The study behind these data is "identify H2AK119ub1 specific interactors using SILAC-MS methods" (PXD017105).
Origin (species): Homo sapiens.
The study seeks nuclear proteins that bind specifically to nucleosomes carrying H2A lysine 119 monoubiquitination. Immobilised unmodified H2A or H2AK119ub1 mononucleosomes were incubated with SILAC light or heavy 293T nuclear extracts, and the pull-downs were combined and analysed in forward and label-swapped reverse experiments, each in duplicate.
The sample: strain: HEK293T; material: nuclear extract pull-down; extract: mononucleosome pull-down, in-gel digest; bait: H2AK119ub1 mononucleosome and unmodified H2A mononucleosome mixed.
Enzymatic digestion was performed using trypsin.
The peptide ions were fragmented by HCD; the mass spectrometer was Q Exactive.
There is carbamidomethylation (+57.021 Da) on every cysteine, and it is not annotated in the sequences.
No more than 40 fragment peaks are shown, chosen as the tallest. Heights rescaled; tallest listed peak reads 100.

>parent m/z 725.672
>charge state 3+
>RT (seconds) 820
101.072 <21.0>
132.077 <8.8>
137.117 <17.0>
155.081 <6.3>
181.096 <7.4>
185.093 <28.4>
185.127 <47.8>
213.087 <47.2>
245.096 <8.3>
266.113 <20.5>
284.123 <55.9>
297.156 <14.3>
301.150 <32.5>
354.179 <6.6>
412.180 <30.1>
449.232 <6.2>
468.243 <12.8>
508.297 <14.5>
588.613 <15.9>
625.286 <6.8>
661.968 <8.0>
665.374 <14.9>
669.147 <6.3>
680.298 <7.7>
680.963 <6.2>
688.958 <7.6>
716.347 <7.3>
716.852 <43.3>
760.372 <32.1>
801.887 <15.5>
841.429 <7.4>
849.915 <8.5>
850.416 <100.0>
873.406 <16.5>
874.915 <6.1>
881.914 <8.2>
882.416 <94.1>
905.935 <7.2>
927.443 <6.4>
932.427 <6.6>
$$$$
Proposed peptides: {"DPAQPM(ox)SPGEATQSGAR(+10)PADR(+10)": "85%"}
Modifications: oxidation on M6, a heavy SILAC label on R17 and a heavy SILAC label on R21 | Explained intensity: 75% | Backbone bonds with an ion: 7 of 20 | Protein match: Myb-binding protein 1A (MYBBP1A, Q9BQG0) | Observed mass: 2173.994 Da
Ions assigned: {"Imm-Q": 101.072, "PG internal": 155.081, "a2": 185.093, "y1": 185.127, "b2": 213.087, "PM(ox) internal": 245.096, "b3-H2O": 266.113, "b3": 284.123, "PAQ internal": 297.156, "ATQ internal": 301.150, "b4": 412.180, "y4": 468.243, "y14++": 716.852, "y15++": 760.372, "y17-CH4SO++": 850.416, "y17-H2O++": 873.406, "y17++": 882.416}